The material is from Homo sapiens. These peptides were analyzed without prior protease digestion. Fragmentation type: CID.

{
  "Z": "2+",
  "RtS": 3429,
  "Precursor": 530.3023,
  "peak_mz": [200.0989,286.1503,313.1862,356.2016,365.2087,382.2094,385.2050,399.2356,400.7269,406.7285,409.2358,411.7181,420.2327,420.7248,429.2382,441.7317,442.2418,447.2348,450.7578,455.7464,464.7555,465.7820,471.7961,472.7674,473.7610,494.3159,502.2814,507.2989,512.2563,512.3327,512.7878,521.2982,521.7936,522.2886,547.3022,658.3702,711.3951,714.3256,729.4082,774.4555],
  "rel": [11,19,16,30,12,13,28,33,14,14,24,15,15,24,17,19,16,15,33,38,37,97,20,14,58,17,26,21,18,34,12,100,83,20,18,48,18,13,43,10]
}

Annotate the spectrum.
* 521.2982 = p-H2O^2
* 465.7820 = y8^2
* 521.7936 = p-NH3^2
* 658.3702 = b5
* 729.4082 = b6
* 455.7464 = b8-H2O^2
* 464.7555 = b8^2
* 399.2356 = b3
* 356.2016 = b6-H2O^2
* 385.2050 = y4-NH3
* 420.7248 = b7-NH3^2
* 286.1503 = b2
* 711.3951 = b6-H2O
* 429.2382 = b7^2
* 313.1862 = y3-H2O
* 420.2327 = b7-H2O^2
* 382.2094 = b3-NH3
* 365.2087 = b6^2
* 774.4555 = y7

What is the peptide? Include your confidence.
1. ERIMKAQAL: high, 99%

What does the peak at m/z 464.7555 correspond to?
mz=464.7555; ion=b8^2; description=the first 8 residues (ERIMKAQA), charge 2+

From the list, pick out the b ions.
b2, b3, b5, b6, b7 and b8.

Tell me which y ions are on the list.
y7 and y8.

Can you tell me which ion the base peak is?
What appears at m/z 521.2982 is p-H2O^2, namely the whole peptide after loss of water.